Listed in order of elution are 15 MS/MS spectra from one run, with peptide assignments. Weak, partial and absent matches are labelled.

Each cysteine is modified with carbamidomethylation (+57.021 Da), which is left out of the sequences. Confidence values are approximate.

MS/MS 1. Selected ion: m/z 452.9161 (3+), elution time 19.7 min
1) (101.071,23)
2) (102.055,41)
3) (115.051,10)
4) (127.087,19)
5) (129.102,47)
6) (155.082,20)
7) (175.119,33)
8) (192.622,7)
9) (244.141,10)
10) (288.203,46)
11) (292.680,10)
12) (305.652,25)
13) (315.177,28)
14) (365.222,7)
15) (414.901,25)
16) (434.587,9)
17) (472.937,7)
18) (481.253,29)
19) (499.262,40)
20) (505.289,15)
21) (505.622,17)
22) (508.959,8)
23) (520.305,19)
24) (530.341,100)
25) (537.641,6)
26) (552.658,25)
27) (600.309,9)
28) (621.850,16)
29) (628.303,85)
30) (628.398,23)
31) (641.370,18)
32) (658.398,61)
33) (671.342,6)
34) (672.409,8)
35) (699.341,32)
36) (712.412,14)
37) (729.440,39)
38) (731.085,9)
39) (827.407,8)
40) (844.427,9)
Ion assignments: y3 530.341, b6 628.303, y4 658.398, y2 288.203, imm(E) 102.055, b5 499.262, y5 729.440, y1 175.119, b7 699.341, b5-H2O 481.253, b3 315.177, b6-H2O^2 305.652, imm(Q) 101.071, y4-NH3 641.370, y5-NH3 712.412, b2 244.141, a6 600.309, b8 827.407, y5^2 365.222
Candidate: SRAPSEAQK[GG]IR
Probability: 0.99
Backbone bonds with an ion: 8 of 10; Taxon: Mus musculus; Precursor neutral mass: 1355.726 Da

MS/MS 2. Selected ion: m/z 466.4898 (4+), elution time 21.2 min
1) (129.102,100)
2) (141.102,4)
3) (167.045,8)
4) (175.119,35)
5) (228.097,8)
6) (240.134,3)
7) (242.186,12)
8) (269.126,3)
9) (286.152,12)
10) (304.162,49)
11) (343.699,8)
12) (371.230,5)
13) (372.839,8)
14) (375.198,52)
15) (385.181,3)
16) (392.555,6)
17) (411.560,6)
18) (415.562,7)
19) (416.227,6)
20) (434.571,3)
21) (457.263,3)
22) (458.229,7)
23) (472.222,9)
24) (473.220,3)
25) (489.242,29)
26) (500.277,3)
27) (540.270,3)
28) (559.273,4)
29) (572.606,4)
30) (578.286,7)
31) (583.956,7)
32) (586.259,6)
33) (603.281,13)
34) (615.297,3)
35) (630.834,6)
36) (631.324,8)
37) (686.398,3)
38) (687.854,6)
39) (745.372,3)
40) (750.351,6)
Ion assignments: y3 375.198, y2 304.162, y1 175.119, y4 489.242, y5 603.281, b2 242.186, y2-H2O 286.152, y13^3 583.956, y6 750.351, b10^2 687.854, b9^2 630.834, y5-NH3 586.259, b3 371.230, b5 615.297, b4 500.277
Candidate: LKEEDKQK[GG]FNNAER
Probability: 0.70
Could also be: LKEEDK[GG]QKFNNAER (confidence 0.30)
The site of the modification is ambiguous.
Taxon: Mus musculus; Precursor neutral mass: 1861.930 Da

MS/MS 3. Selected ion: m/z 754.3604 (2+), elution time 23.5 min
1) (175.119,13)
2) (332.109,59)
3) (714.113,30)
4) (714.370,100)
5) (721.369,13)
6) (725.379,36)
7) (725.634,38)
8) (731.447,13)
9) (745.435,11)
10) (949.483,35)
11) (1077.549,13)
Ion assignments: b3 332.109, y7 949.483, y1 175.119, y8 1077.549, y5 745.435
Candidate: SEDVQGM[Oxidation]SQK[GG]IR
Probability: 0.90
Backbone bonds with an ion: 5 of 11; Taxon: Mus musculus; Precursor neutral mass: 1506.706 Da

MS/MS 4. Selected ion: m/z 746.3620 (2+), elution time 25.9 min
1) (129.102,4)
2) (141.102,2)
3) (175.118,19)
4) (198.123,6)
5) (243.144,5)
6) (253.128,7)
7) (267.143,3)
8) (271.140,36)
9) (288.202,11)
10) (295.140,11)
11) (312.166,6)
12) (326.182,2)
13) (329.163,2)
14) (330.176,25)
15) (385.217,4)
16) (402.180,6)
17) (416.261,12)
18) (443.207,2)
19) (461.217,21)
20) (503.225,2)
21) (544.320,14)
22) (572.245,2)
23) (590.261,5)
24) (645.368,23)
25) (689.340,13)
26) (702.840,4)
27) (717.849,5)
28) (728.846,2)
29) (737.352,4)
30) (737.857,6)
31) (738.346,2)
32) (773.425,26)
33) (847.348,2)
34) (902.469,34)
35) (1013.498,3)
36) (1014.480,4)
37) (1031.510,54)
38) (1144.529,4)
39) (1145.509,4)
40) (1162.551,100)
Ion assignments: y9 1162.551, y8 1031.510, y7 902.469, y6 773.425, b2 330.176, y5 645.368, b3 461.217, y1 175.118, y4 544.320, y3 416.261, y2 288.202, parent-NH3^2 737.857, b2-H2O 312.166, b4 590.261, y8-NH3 1014.480, parent-H2O^2 737.352, y8-H2O 1013.498, b4-H2O 572.245, int. K[GG]ME 503.225, b3-H2O 443.207
Candidate: SK[GG]MEEQTQQIR
Probability: 0.99
Backbone bonds with an ion: 9 of 10; Taxon: Mus musculus; Precursor neutral mass: 1490.709 Da

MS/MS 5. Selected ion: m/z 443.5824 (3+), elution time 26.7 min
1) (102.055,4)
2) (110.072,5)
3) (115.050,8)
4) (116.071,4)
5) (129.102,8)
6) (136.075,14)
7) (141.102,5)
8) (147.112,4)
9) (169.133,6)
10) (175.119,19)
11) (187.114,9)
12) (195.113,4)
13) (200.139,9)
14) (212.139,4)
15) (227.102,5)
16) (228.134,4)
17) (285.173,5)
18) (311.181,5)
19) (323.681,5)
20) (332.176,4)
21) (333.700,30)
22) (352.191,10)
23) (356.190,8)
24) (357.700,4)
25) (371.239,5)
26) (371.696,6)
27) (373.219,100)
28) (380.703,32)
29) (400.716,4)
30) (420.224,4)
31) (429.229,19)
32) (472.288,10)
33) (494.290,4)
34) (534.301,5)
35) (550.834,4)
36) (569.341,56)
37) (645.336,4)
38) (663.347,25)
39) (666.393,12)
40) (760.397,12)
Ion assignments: y3 373.219, y5 569.341, b5^2 380.703, y6^2 333.700, b4 663.347, y1 175.119, b6^2 429.229, imm(Y) 136.075, y6 666.393, b5 760.397, y4 472.288, y3^2 187.114, y3-NH3 356.190, b5-H2O^2 371.696, b2 371.239, y5^2 285.173, b3 534.301, int. EP 227.102, b4-H2O 645.336, int. PP 195.113, y4-NH3^2 228.134, imm(E) 102.055, b6-H2O^2 420.224, b4^2 332.176
Candidate: KK[GG]YEPPVPTR
Probability: 0.80
Could also be: K[GG]KYEPPVPTR (confidence 0.15)
The site of the modification is ambiguous.
Taxon: Mus musculus; Precursor neutral mass: 1327.725 Da

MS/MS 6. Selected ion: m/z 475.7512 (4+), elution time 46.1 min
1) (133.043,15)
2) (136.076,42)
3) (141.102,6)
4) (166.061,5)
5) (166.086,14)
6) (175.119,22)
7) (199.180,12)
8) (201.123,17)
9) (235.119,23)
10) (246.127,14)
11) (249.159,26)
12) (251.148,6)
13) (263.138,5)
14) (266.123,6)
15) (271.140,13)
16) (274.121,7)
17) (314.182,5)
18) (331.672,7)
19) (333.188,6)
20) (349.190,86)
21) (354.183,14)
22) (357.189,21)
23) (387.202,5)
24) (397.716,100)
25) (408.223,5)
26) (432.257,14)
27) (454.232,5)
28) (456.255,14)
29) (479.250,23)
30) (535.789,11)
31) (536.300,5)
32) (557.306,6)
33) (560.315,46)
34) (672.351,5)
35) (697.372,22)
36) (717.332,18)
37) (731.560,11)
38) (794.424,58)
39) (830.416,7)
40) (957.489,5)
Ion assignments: y7^2 397.716, y6^2 349.190, y7 794.424, y5 560.315, imm(Y) 136.076, int. PH 235.119, y8^2 479.250, y6 697.372, y1 175.119, b2 357.189, b5 717.332, int. VT 201.123, imm(C(cam)) 133.043, y4 432.257, b3 456.255, int. CL-CO 246.127, y9^2 535.789, int. CL 274.121, b6 830.416, y3 333.188, b4 557.306, int. HQ 266.123, y11^2 672.351, y8 957.489
Candidate: NK[GG]VTCLLYPHQVSAR
Probability: 0.99
Backbone bonds with an ion: 12 of 14; Taxon: Mus musculus; Precursor neutral mass: 1898.976 Da

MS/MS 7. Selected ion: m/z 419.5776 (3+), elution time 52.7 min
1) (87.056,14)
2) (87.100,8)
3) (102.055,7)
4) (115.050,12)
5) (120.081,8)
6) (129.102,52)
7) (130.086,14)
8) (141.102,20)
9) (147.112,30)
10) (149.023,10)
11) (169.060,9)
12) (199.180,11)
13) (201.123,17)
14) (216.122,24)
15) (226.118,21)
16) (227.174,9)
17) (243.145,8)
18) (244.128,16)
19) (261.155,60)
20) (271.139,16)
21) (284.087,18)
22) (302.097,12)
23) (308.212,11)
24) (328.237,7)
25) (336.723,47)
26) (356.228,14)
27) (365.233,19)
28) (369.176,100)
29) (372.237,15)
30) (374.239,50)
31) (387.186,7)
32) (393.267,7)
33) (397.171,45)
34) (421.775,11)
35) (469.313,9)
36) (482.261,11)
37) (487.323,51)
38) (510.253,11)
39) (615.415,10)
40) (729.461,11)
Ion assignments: y2 261.155, y1-H2O 129.102, y4 487.323, y3 374.239, b4-H2O 397.171, y1 147.112, y5^2 365.233, b3-H2O 284.087, y2-NH3 244.128, imm(N) 87.056, y3-H2O 356.228, y1-NH3 130.086, b3 302.097, b5-H2O 510.253, int. II-CO 199.180, y5 729.461, y6^2 421.775, y4-H2O 469.313, b2-H2O 169.060, int. II 227.174, y2-H2O 243.145, a1 102.055
Candidate: EGDIIK[GG]ILNK
Probability: 0.99
Backbone bonds with an ion: 7 of 9; Taxon: Mus musculus; Precursor neutral mass: 1255.711 Da

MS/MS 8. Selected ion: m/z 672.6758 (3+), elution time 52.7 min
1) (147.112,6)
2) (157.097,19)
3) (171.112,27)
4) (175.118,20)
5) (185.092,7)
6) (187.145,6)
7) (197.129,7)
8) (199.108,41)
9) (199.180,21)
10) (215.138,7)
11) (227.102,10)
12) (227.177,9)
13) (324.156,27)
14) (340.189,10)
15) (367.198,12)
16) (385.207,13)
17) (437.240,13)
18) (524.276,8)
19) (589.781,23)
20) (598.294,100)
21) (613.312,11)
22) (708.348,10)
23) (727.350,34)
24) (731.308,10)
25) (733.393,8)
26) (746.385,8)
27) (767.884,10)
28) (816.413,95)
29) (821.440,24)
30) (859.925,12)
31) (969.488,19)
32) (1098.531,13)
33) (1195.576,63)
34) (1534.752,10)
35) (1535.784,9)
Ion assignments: y8^2 598.294, y12^2 816.413, y8 1195.576, b2 199.108, y5 727.350, int. PPE 324.156, a2 171.112, b8 821.440, y8-NH3^2 589.781, y1 175.118, y6 969.488, int. SP-CO 157.097, b4 385.207, y7 1098.531, int. PPEL 437.240, b4-H2O 367.198, y13^2 859.925, y4 613.312, int. PE 227.102, y11^2 767.884, y11 1534.752, int. PEL 340.189, b7 708.348, int. SP 185.092, int. PV 197.129
Candidate: TPVSPPELPEK[GG]NFQYR
Probability: 0.99
Backbone bonds with an ion: 11 of 15; Precursor neutral mass: 2015.006 Da

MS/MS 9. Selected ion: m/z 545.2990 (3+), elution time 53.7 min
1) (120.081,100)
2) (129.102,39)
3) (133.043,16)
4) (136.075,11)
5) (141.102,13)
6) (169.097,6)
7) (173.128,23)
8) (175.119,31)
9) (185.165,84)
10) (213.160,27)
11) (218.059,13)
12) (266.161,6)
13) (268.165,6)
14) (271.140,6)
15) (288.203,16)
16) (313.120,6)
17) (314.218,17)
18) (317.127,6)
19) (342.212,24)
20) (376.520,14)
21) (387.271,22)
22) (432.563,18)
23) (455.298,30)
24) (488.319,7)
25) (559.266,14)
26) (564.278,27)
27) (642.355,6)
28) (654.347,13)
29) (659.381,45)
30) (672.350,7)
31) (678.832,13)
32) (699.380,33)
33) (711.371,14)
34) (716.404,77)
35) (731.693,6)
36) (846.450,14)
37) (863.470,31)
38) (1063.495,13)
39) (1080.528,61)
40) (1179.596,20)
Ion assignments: imm(F) 120.081, a2 185.165, y7 716.404, y10 1080.528, y6 659.381, y7-NH3 699.380, y8 863.470, y1 175.119, b3 455.298, b2 213.160, int. K[GG]V 342.212, y3 387.271, y11 1179.596, int. K[GG]V-CO 314.218, y2 288.203, imm(C(cam)) 133.043, y12^2 711.371, y8-NH3 846.450, int. K[GG]VGC 559.266, int. GC 218.059, y10-NH3 1063.495, y4 488.319, y6-NH3 642.355, int. VGC 317.127
Candidate: VLK[GG]VGCFGNGTVLR
Probability: 0.99
Backbone bonds with an ion: 10 of 13; Taxon: Mus musculus; Precursor neutral mass: 1632.875 Da

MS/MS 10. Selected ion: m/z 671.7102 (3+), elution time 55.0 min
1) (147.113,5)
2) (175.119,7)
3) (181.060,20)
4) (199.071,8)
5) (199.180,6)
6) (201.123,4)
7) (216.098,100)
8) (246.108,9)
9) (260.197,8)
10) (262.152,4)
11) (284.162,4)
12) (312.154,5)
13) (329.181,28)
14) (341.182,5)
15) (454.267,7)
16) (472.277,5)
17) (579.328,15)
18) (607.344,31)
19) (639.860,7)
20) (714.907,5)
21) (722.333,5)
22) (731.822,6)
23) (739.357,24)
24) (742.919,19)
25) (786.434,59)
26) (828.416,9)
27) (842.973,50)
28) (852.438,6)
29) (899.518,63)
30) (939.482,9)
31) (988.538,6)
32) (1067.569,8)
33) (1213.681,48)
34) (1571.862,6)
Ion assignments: b2 216.098, y15^2 899.518, y13^2 786.434, y14^2 842.973, y9 1213.681, y9^2 607.344, b3 329.181, y12^2 742.919, int. SGT 246.108, y2 260.197, b2-NH3 199.071, int. LPKD 454.267, y13 1571.862, y7 988.538, b3-NH3 312.154, int. PKD 341.182, y1 147.113, int. LS 201.123
Candidate: SQLLSGTLPKDELK[GG]ELK
Probability: 0.80
Could also be: SQLLSGTLPK[GG]DELKELK (confidence 0.15)
The site of the modification is ambiguous.
Taxon: Mus musculus; Precursor neutral mass: 2012.109 Da

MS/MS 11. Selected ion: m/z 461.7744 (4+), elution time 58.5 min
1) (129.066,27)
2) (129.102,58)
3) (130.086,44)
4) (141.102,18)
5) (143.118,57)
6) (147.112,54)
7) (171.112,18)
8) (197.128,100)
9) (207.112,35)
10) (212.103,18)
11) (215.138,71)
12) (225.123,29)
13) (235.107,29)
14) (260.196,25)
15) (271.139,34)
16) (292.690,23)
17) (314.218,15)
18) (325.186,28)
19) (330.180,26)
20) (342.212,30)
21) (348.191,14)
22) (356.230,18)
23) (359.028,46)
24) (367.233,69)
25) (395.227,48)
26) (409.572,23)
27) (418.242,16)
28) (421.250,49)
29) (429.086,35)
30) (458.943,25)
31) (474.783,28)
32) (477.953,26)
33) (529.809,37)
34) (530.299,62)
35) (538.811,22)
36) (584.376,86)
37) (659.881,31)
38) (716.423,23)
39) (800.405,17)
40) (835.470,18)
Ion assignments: y5 584.376, a2 215.138, y9-NH3^2 530.299, y1-H2O 129.102, int. IG-CO 143.118, y1 147.112, b4-H2O 395.227, y1-NH3 130.086, y10^2 659.881, b2-H2O 225.123, y8^2 474.783, int. PNI 325.186, y11^3 477.953, y2 260.196, y11^2 716.423, y5^2 292.690, y9^2 538.811, int. LK[GG] 356.230, y7 835.470, int. PN 212.103, int. IG 171.112, y7^2 418.242
Candidate: EIGLLK[GG]QLNHPNIIK
Probability: 0.99
Backbone bonds with an ion: 8 of 14; Taxon: Mus musculus; Precursor neutral mass: 1843.068 Da

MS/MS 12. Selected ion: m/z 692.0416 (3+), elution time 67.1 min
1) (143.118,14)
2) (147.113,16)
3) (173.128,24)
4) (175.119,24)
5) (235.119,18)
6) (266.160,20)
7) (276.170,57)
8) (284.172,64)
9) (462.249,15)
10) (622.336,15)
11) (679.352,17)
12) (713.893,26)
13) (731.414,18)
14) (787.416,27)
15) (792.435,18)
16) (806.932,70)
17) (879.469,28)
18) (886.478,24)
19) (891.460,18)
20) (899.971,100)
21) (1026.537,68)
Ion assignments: y14^2 899.971, y13^2 806.932, y2 284.172, b2 276.170, y12^2 713.893, y7 886.478, y2-H2O 266.160, y14-NH3^2 891.460, y1 147.113, b3 462.249
Candidate: FKWWGLQNKVENFIHK
Probability: 0.90
Backbone bonds with an ion: 6 of 15; Taxon: Mus musculus; Precursor neutral mass: 2073.103 Da

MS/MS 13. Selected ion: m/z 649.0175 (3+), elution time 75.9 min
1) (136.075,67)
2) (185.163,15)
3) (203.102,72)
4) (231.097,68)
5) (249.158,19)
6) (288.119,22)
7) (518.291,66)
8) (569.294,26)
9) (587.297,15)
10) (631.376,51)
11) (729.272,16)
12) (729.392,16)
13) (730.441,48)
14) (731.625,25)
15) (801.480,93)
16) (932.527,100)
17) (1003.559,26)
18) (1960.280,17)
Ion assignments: y7 932.527, y6 801.480, a2 203.102, b2 231.097, y3 518.291, y4 631.376, y5 730.441, y8 1003.559, b6-H2O 569.294, b3 288.119, b6 587.297
Candidate: TEGLSVLNQAMAVIK[GG]EK
Probability: 0.99
Backbone bonds with an ion: 9 of 16; Taxon: Mus musculus; Precursor neutral mass: 1944.031 Da

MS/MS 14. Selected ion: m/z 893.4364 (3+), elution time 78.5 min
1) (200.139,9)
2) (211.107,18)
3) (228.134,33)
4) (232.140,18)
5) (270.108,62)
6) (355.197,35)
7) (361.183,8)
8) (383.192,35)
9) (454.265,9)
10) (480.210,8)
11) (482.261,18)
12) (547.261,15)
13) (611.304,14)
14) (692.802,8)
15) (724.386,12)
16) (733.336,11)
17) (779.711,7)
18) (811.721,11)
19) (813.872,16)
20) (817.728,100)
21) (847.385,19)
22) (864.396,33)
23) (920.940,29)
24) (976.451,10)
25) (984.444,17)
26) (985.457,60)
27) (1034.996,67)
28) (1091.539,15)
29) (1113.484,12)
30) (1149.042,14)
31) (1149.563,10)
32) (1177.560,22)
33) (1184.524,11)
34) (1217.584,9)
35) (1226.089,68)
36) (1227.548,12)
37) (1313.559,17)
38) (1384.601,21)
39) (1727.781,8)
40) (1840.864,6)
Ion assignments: y20^3 817.728, y20^2 1226.089, y16^2 1034.996, int. PGD 270.108, y15^2 985.457, int. PGDI 383.192, y13^2 864.396, b2 228.134, y14^2 920.940, y19^2 1177.560, y11 1384.601, y6 847.385, int. PGDIV 482.261, y2 232.140, b2-NH3 211.107, y7 984.444, y10 1313.559, y12^2 813.872, y17^2 1091.539, y4 547.261, int. PGDIVE 611.304, y18^2 1149.042, y8 1113.484, y9 1184.524, y5 733.336, y15-H2O^2 976.451, a2 200.139, y20-NH3^2 1217.584, b5-NH3 480.210, y3 361.183, y13 1727.781, y11^2 692.802, y14 1840.864
Candidate: LNPGDIVELTK[GG]AEAEHNWWEGR
Probability: 0.99
Backbone bonds with an ion: 19 of 21; Taxon: Mus musculus; Precursor neutral mass: 2677.287 Da

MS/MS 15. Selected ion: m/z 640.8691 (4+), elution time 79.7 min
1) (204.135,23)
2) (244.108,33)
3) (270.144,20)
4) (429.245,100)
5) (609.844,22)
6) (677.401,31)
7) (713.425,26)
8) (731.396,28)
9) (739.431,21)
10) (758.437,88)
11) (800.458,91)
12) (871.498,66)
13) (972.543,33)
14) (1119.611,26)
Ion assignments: y4 429.245, y8 800.458, y21^3 758.437, y9 871.498, int. GW 244.108, y10 972.543, y19^3 677.401, y7 713.425, y11 1119.611, y2 204.135, y12^2 609.844, y20^3 739.431, b3-H2O 270.144
Candidate: SSLGWESLKKLLVFTASGVKPQGK
Probability: 0.90
Backbone bonds with an ion: 11 of 23; Taxon: Mus musculus; Precursor neutral mass: 2559.447 Da

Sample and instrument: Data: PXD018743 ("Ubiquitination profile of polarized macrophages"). Biological source: Mus musculus. Recorded for this sample: material: macrophages; treatment: lipopolysaccharide; extract: K-ε-GG ubiquitin remnant peptide enrichment. The protease used was trypsin. Mass spectrometer: Q Exactive. Fragmentation method: HCD.